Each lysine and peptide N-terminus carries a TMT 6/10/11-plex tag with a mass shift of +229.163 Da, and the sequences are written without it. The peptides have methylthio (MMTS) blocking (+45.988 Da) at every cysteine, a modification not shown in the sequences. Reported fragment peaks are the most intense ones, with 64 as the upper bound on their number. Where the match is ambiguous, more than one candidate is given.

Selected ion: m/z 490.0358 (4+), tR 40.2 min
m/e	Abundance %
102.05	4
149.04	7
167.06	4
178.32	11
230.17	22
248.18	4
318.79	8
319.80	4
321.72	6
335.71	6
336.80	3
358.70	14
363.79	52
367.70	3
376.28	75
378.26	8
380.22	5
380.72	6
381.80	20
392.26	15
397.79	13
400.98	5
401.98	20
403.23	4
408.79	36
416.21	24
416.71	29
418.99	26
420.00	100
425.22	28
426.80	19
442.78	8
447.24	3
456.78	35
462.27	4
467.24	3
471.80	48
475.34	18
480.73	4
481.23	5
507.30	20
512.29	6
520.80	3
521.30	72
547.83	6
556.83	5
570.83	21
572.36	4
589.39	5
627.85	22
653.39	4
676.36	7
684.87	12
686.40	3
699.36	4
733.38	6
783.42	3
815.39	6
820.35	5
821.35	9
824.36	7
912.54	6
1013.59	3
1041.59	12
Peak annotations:
376.28 y1
475.34 y2
589.39 y3
335.71 b4^2
392.26 b5^2
912.54 b6
456.78 b6^2
1041.59 b7
521.30 b7^2
570.83 b8^2
627.85 b9^2
684.87 b10^2
572.36 y3-NH3
686.40 y4-NH3
653.39 b4-NH3
512.29 b7-H2O^2
676.36 b10-NH3^2
733.38 b11-NH3^2
1013.59 a7
102.05 imm E
230.17 intact tag
Possible identities:
1. RVNAIEEVNNNVK (confidence 0.99)
Molecular formula: C78[13C]8H147N23[15N]2O26
Precursor mass error: -0.9 ppm
Cleavages seen: 9 of 12
From protein: ADP-ribosylation factor-binding protein GGA1 (Gga1, Q8R0H9)
Location: 214-226
Protein's organism: Mus musculus
Precursor neutral mass: 1956.114 Da
Residues the ladder does not order: R1-A4

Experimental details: The sample was prepared from Mus musculus. Sample details: strain: C57BL/6J; material: quadriceps muscle; extract: TiO2 phosphopeptide enrichment (acetyl-lysine flow-through); sex: male; mixed groups: young, aged, aged + Corylin, pooled reference. The digest was prepared with trypsin. Acquired on Orbitrap Fusion Lumos.